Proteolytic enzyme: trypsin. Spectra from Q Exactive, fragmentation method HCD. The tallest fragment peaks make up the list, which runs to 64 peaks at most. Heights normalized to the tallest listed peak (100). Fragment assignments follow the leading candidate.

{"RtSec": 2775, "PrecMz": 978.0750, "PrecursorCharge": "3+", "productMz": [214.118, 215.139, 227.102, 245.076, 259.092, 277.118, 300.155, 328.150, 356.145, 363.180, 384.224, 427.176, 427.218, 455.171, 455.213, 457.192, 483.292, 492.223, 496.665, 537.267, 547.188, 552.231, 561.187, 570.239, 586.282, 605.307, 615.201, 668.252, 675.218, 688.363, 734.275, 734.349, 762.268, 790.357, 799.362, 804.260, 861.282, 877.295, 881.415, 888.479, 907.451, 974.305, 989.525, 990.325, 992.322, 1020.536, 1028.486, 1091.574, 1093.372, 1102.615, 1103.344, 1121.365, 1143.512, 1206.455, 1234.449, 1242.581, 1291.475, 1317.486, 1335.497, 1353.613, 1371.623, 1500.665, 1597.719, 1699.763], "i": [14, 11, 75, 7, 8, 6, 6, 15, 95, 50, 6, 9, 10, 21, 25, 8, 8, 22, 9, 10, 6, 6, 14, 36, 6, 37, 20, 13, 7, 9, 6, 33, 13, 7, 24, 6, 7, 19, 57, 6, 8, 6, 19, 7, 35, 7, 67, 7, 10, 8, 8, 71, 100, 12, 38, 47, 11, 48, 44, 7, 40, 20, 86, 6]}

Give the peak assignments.
y3+ +GMR (363.180), y4+ +E (492.223), y5+ +L (605.307), y6+ +E (734.349), y7+ +F (881.415), y8+ +F (1028.486), y9+ +D (1143.512), y10+ +V (1242.581), y11+ +E (1371.623), y12+ +E (1500.665), y13+ +P (1597.719), y13++ (799.362), b4+ (455.171), b5+ +C(cam) (615.201), b6+ +F (762.268), b7+ +D (877.295), b8+ +D (992.322), b8++ (496.665), b9+ +E (1121.365), b9++ (561.187), b10+ +L (1234.449), b11+ +T (1335.497), b11++ (668.252), y11-H2O+ (1353.613), y13-H2O++ (790.357), b8-H2O+ (974.305), b9-H2O+ (1103.344), b11-H2O+ (1317.486), a4+ (427.176), a6+ (734.275), a9+ (1093.372), a10+ (1206.455), internal LT (215.139), internal PE (227.102), internal DE (245.076), internal EE (259.092), internal FE (277.118), internal LEG (300.155), internal TPE (328.150), internal PEE (356.145), internal PEEV (455.213), internal TPEE (457.192), internal FFEL (537.267), internal PEEVD (570.239)

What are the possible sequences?
MGEHC(cam)FDDELTPEEVDFFELEGMR
P(correct): 99%

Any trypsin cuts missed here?
Count: 0.